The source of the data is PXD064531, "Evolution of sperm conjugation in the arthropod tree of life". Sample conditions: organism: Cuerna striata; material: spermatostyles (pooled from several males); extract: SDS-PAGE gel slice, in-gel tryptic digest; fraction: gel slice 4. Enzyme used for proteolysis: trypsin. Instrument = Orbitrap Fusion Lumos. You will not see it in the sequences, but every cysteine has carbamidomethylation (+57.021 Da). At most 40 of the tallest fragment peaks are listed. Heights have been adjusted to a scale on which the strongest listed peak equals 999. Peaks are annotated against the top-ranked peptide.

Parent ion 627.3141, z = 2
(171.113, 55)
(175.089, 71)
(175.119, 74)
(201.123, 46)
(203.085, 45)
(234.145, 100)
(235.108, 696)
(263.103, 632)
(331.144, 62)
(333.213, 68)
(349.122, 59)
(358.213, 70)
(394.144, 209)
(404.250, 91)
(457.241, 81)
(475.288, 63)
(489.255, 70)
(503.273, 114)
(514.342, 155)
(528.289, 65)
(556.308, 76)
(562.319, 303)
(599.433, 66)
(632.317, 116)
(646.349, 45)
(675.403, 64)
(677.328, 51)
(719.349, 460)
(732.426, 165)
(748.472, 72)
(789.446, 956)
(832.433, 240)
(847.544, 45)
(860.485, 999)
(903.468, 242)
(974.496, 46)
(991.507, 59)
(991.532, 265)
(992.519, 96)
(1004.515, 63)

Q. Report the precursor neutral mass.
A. In daltons, 1252.614, from (m/z − 1.00728) × 2.

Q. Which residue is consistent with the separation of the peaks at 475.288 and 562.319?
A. A gap of 87.031 fits serine (S), residue mass 87.032.

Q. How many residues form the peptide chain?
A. It has 13 residues.

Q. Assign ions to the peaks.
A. y2 at 234.145; y3 at 333.213; y4 at 404.250; y5 at 475.288; y6 at 562.319; y7 at 675.403; y8 at 732.426; y9 at 789.446; y10 at 860.485; y11 at 991.532; b2 at 263.103; b3 at 394.144; y11-NH3 at 974.496; a2 at 235.108; internal GI at 171.113; internal MA-CO at 175.089; internal IS at 201.123; internal MA at 203.085

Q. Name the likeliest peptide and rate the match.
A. DFMAGGISAAVSK
Reliability: 99%

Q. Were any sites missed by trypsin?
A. No site was missed.

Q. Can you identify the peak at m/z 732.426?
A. m/z 732.426 is labelled y8, which refers to the last 8 residues (GISAAVSK), charge 1+.